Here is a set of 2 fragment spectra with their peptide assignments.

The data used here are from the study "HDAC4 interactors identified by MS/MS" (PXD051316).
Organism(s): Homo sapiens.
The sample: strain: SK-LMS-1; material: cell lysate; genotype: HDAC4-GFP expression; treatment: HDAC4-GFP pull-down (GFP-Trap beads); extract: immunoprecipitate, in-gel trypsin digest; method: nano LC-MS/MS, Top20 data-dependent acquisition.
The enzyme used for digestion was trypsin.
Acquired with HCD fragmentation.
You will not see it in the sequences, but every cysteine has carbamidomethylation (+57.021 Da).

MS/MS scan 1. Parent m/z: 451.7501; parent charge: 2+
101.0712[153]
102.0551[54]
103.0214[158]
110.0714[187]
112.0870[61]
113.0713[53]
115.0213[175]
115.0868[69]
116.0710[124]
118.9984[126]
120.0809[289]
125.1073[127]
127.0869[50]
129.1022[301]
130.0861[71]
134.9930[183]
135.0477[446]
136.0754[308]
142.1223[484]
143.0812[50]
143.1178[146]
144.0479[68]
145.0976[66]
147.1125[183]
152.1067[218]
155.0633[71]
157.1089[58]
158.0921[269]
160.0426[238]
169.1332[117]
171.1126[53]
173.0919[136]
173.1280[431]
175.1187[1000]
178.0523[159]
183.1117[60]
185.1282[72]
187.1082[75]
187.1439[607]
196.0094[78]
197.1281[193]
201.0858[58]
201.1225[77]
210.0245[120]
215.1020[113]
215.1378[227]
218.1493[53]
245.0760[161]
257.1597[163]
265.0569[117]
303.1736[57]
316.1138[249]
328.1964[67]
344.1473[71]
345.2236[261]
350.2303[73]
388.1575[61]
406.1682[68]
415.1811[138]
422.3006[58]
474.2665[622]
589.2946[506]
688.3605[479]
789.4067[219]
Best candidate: LTVDEAVR, confident
Chemical formula: C38H67N11O14
Precursor error: -1.4 ppm
Cleavages seen: 6 of 7
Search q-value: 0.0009
Fragment annotation: [(102.0551, "immonium E"), (112.0870, "immonium R-NH3"), (157.1089, "y1-H2O+"), (158.0921, "y1-NH3+"), (175.1187, "y1+"), (187.1439, "a2+"), (197.1281, "b2-H2O+"), (215.1378, "b2+"), (257.1597, "y2-NH3+"), (316.1138, "int(DEA)"), (328.1964, "y3-NH3+"), (344.1473, "int(VDE)"), (345.2236, "y3+"), (415.1811, "int(VDEA)"), (474.2665, "y4+"), (589.2946, "y5+"), (688.3605, "y6+"), (789.4067, "y7+")]

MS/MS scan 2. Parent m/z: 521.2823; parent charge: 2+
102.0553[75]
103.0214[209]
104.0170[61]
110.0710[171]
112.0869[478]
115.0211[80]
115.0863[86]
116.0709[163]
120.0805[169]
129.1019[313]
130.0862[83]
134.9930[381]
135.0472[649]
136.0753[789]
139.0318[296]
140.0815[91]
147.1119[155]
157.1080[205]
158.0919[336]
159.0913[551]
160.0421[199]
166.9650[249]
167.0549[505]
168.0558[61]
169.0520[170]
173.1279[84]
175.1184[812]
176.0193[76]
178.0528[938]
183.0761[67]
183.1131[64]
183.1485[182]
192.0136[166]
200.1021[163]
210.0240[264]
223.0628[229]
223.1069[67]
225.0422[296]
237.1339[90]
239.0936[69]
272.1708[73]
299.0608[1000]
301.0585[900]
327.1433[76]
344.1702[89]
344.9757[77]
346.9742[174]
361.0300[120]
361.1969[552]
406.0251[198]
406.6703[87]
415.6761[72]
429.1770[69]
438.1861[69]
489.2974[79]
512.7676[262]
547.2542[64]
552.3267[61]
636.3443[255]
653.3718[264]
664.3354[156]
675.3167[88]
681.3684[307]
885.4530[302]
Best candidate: RPLQGEWR, confident
Chemical formula: C46H72N16O12
Precursor error: -1.5 ppm
Cleavages seen: 6 of 7
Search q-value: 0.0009
Fragment annotation: [(102.0553, "immonium E"), (112.0869, "immonium R-NH3"), (157.1080, "y1-H2O+"), (158.0919, "y1-NH3+"), (159.0913, "immonium W"), (175.1184, "y1+"), (237.1339, "b2-NH3+"), (344.1702, "y2-NH3+"), (361.1969, "y2+"), (512.7676, "parent-NH3++"), (547.2542, "y4+"), (552.3267, "b5+"), (653.3718, "a6+"), (664.3354, "b6-NH3+"), (675.3167, "y5+"), (681.3684, "b6+"), (885.4530, "y7+")]